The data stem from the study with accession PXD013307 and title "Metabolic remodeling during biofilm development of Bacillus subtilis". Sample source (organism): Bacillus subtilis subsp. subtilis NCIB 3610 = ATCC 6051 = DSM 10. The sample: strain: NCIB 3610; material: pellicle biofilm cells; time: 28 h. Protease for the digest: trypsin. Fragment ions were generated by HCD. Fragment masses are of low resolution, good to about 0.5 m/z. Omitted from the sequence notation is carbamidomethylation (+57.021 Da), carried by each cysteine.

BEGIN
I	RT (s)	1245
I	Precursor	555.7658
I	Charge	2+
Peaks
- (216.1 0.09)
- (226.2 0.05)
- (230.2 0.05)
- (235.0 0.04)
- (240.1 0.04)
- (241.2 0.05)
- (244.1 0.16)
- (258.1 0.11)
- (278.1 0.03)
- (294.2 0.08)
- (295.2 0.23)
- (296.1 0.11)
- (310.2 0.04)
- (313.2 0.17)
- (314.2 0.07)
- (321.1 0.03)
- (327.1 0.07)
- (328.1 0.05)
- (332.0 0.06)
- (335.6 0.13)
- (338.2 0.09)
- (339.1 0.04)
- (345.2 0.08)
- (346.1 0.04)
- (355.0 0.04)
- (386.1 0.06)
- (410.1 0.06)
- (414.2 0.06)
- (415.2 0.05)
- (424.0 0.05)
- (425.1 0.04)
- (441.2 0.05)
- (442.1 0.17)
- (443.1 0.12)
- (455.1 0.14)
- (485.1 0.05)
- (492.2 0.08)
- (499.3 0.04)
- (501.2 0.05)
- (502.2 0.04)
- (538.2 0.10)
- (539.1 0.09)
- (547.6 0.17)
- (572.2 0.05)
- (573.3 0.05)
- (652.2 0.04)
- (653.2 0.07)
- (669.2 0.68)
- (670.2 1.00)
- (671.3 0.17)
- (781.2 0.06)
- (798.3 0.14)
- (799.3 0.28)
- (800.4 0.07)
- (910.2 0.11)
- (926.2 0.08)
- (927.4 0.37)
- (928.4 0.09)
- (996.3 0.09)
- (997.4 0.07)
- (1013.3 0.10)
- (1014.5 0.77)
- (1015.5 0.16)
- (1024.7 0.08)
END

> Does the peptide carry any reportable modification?
No, none to report.

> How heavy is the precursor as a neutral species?
Using (m/z − 1.00728) × 2, the mass is 1109.517 Da.

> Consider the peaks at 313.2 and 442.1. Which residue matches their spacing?
Gap: 128.9 | Match: glutamate (E) | Residue mass: 129.0

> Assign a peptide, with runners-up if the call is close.
1) PSQEPAYYR - 0.99

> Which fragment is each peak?
338.2 y2; 501.2 y3; 572.2 y4; 669.2 y5; 335.6 y5++; 798.3 y6; 1013.3 y8; 313.2 b3; 442.1 b4; 321.1 y2-NH3; 652.2 y5-NH3; 781.2 y6-NH3; 996.3 y8-NH3; 295.2 b3-H2O; 424.0 b4-H2O; 997.4 y8-NH3 13C

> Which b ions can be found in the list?
b3 and b4.

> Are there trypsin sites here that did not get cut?
Missed cleavages: none.

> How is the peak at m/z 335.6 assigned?
m/z: 335.6 | Ion: y5++ | Description: the last 5 residues (PAYYR), charge 2+

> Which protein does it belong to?
Phosphoribosylformylglycinamidine synthase subunit PurL (purL, P12042), residues 384 to 392.